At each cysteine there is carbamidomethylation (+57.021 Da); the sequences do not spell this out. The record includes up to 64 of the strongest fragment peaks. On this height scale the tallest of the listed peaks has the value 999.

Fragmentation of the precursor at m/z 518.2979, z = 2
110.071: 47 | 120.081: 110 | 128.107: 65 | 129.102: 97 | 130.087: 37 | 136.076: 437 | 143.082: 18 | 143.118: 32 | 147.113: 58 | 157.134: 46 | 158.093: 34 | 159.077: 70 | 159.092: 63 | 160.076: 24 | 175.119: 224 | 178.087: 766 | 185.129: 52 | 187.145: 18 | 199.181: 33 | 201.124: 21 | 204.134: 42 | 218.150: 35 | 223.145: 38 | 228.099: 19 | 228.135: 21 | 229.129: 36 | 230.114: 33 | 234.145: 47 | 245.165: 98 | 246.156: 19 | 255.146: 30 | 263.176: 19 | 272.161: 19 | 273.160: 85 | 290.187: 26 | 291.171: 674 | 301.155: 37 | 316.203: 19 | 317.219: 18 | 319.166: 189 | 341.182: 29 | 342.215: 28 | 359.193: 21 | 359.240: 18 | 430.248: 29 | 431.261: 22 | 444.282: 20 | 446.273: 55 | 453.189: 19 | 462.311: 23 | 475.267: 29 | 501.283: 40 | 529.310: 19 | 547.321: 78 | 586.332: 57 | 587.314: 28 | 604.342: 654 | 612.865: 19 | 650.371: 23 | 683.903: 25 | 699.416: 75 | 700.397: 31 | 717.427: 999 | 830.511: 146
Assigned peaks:
175.119 → y1
246.156 → y2
359.240 → y3
446.273 → y4
547.321 → y5
604.342 → y6
717.427 → y7
830.511 → y8
319.166 → b2
158.093 → y1-NH3
229.129 → y2-NH3
342.215 → y3-NH3
529.310 → y5-H2O
586.332 → y6-H2O
587.314 → y6-NH3
699.416 → y7-H2O
700.397 → y7-NH3
301.155 → b2-H2O
178.087 → a1
291.171 → a2
157.134 → int(LA-CO)
159.077 → int(GT)
185.129 → int(LA)
201.124 → int(SL)
272.161 → int(LGT)
359.193 → int(LGTS)
136.076 → Y immonium
Proposed sequence: [+42.0106]-YLLGTSLAR
P(correct): 99%
Modifications: acetylation on the N-terminus; Formula: C47H78N12O14; Precursor mass error: +5.0 ppm; Order not fixed by the main ion series: none

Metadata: Species of origin: Homo sapiens. Sample details: clinical group: histologically normal; time: adult; material: liver; extract: SDS-PAGE gel protein fractionation; method: gel fractionation, LTQ Orbitrap Elite; fraction: 12. Proteins were subjected to digestion with trypsin. How were the ions fragmented? By HCD.